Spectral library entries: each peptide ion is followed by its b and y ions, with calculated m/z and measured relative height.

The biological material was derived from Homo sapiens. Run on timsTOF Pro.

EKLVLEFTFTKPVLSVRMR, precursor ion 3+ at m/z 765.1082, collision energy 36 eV
430.250,"78" [b7++]
430.760,"76" [y7++]
668.879,"74" [b11++]
761.445,"47" [y6]
791.450,"44" [y13++]
855.972,"100" [y14++]
859.492,"35" [b7]
860.513,"12" [y7]
1208.656,"30" [b10]
1581.893,"10" [y13]

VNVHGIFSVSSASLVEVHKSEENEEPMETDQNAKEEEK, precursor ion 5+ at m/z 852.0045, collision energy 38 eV
384.214,"26" [b7++]
427.730,"37" [b8++]
450.246,"16" [b4]
477.264,"14" [b9++]
488.241,"39" [y8++]
520.780,"37" [b10++]
545.754,"23" [y9++]
596.278,"100" [y10++]
620.352,"6" [b6]
733.373,"45" [y6]
767.420,"31" [b7]
774.846,"64" [y13++]
839.367,"32" [y14++]
854.452,"55" [b8]
953.520,"12" [b9]
1040.552,"23" [b10]
1127.584,"27" [b11]
1191.549,"14" [y10]
1198.621,"6" [b12]
1266.046,"8" [y21++]

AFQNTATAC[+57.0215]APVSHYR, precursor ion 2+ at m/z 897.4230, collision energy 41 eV
338.182,"36" [y2]
347.171,"59" [b3]
461.214,"64" [b4]
475.241,"100" [y3]
562.262,"82" [b5]
562.273,"75" [y4]
633.299,"38" [b6]
734.347,"92" [b7]
758.394,"87" [y6]
829.432,"15" [y7]
965.415,"41" [b9]
989.462,"61" [y8]
1036.452,"72" [b10]
1060.499,"34" [y9]
1161.547,"34" [y10]
1232.573,"62" [b12]
1232.584,"84" [y11]
1333.632,"89" [y12]
1447.675,"48" [y13]
1575.733,"31" [y14]
1619.727,"52" [b15]

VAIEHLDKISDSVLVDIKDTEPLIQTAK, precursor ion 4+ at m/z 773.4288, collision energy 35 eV
284.197,"38" [b3]
319.198,"26" [y3]
385.742,"20" [y7++]
413.239,"13" [b4]
447.256,"59" [y4]
510.298,"40" [b9++]
550.298,"40" [b5]
560.340,"18" [y5]
611.327,"72" [b11++]
622.348,"69" [y11++]
654.843,"55" [b12++]
663.382,"26" [b6]
673.424,"50" [y6]
678.890,"53" [y12++]
704.378,"36" [b13++]
736.404,"18" [y13++]
760.920,"39" [b14++]
770.477,"100" [y7]
778.409,"79" [b7]
810.454,"23" [b15++]
842.480,"36" [y15++]
867.967,"24" [b16++]
899.520,"30" [y8]
1000.567,"7" [y9]
1019.588,"18" [b9]
1036.560,"34" [y19++]
1093.102,"33" [y20++]
1115.594,"31" [y10]
1161.115,"42" [b21++]
1214.663,"32" [y22++]
1221.647,"43" [b11]
1243.689,"25" [y11]
1266.184,"42" [b23++]
1271.205,"16" [y23++]
1322.726,"35" [b24++]
1339.734,"26" [y24++]
1356.773,"8" [y12]
1407.748,"38" [b13]
1472.797,"23" [b27++]

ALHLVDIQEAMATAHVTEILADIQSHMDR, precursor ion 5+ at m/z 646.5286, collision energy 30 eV
322.187,"73" [b3]
534.340,"73" [b5]
645.277,"16" [y5]
649.367,"100" [b6]
714.351,"76" [y12++]
762.451,"15" [b7]
773.336,"82" [y6]
882.939,"15" [y15++]
886.420,"92" [y7]
965.988,"37" [b18++]
1001.447,"34" [y8]
1090.589,"32" [b10]
1185.568,"15" [y10]